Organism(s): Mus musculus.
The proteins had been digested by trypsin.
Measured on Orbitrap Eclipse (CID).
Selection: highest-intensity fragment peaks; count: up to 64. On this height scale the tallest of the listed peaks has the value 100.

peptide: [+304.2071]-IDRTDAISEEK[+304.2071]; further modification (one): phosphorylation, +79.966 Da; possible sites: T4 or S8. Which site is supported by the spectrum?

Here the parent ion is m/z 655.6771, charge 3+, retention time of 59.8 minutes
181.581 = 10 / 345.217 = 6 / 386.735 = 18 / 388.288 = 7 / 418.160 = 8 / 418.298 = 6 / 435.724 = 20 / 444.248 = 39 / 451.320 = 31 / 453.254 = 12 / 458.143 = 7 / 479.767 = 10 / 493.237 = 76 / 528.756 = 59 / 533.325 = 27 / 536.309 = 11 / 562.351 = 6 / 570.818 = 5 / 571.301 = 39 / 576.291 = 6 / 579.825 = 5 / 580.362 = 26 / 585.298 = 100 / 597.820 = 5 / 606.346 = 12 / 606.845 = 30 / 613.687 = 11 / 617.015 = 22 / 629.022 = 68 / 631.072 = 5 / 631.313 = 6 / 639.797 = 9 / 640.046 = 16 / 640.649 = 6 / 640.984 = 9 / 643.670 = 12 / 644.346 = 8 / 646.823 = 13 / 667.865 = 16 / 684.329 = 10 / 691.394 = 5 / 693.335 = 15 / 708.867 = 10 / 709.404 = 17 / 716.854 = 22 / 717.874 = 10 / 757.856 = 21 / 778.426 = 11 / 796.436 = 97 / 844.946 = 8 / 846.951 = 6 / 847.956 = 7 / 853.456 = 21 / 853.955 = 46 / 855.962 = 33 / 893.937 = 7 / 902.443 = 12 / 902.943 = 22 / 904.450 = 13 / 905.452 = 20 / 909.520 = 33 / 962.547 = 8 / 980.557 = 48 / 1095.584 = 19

A fit to b5(2+) at 493.237, b7(2+) at 585.298 and y4 at 796.436 is obtained with T4 and not with S8. Localized to T4: [+304.2071]-IDRT[+79.9663]DAISEEK[+304.2071].

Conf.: near certain
Labelled peaks:
- b7(2+), 585.298
- y4, 796.436
- b5(2+), 493.237
- b6(2+), 528.756
- y6, 980.557
- b5-H3PO4(2+), 444.248
- y5, 909.520
- y1, 451.320
- b2, 533.325
- y2, 580.362
- y9(2+), 716.854
- b10(2+), 757.856
- b4(2+), 435.724
- y7, 1095.584
- b4-H3PO4(2+), 386.735
- y3, 709.404
- y9-H3PO4(2+), 667.865
- b9(2+), 693.335
- y4-H2O, 778.426
- b7-H3PO4(2+), 536.309
- b6-H3PO4(2+), 479.767
- b10-H3PO4(2+), 708.867
- b9-H2O(2+), 684.329
- y6-H2O, 962.547
- b9-H3PO4(2+), 644.346
- y2-H2O, 562.351
- b7-H2O(2+), 576.291
- b3(2+), 345.217
- b1, 418.298
- y3-H2O, 691.394
- b8-H3PO4(2+), 579.825